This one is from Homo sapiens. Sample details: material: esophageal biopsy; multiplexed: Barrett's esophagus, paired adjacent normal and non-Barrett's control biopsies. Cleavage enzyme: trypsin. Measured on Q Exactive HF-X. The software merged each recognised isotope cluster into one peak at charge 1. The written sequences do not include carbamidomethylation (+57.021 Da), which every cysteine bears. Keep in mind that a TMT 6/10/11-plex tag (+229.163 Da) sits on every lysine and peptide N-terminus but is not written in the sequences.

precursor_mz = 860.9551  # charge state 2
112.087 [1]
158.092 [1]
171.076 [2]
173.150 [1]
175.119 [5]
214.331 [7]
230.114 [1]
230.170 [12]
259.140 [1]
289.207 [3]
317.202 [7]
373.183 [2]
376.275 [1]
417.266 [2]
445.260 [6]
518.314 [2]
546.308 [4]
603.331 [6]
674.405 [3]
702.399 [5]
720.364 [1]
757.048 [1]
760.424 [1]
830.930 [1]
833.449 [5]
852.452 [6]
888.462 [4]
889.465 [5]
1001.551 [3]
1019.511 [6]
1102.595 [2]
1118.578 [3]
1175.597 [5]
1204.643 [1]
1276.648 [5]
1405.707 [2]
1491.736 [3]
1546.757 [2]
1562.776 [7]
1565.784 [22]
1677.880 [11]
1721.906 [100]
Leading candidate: SQTGVGELTTQNTR
ID confidence: confident
Theoretical neutral mass: 1719.8954 Da
Precursor mass error: +0.1 ppm
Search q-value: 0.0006
Organism: Homo sapiens
Residues whose order the peaks leave open: G6-E7, T10-T13
Interpreted peaks: 112.087 R-NH3 immonium, 158.092 y1-NH3, 175.119 y1, 230.170 intact tag, 259.140 y2-NH3, 289.207 a1, 317.202 b1, 373.183 y3-NH3, 417.266 a2, 445.260 b2, 518.314 a3, 546.308 b3, 603.331 b4, 674.405 a5, 702.399 b5, 720.364 y6, 833.449 y7, 888.462 b7, 1001.551 b8, 1019.511 y9, 1102.595 b9, 1118.578 y10, 1175.597 y11, 1276.648 y12